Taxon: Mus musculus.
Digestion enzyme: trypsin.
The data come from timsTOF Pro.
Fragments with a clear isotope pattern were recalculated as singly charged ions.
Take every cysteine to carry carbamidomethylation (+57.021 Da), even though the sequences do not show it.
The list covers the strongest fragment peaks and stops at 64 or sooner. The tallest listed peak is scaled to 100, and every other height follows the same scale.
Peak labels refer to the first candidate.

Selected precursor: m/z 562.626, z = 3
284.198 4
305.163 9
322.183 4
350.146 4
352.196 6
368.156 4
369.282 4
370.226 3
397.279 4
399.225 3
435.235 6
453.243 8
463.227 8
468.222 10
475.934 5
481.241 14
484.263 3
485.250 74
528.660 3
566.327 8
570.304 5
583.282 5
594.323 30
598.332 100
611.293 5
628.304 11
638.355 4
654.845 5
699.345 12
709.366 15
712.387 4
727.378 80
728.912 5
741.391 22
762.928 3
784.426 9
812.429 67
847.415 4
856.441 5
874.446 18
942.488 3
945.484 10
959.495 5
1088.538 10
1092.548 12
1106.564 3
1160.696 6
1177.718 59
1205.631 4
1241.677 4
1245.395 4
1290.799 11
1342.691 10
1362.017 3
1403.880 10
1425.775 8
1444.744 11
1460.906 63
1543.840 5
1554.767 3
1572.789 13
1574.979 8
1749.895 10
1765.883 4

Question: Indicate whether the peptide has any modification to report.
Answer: Negative.

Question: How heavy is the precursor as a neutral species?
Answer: With 1.00728 as the proton mass, (m/z − 1.00728) × 3 = 1684.856 Da.

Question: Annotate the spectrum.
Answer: 322.183: y2 +FR, 485.250: y3 +Y, 598.332: y4 +I, 727.378: y5 +E, 874.446: y6 +F, 945.484: y7 +A, 1092.548: y8 +F, 1205.631: y9 +L, 1342.691: y10 +H, 1572.789: y12 +ET, 481.241: b4, 594.323: b5 +L, 741.391: b6 +F, 812.429: b7 +A, 959.495: b8 +F, 1088.538: b9 +E, 305.163: y2-NH3, 468.222: y3-NH3, 709.366: y5-H2O, 856.441: y6-H2O, 1554.767: y12-H2O, 463.227: b4-H2O, 453.243: a4, 566.327: a5, 350.146: int. ETH-H2O, 352.196: int. THL, 368.156: int. ETH

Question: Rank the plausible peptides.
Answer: IETHLFAFEIYFR
Assignment confidence: 99%
Runners-up: none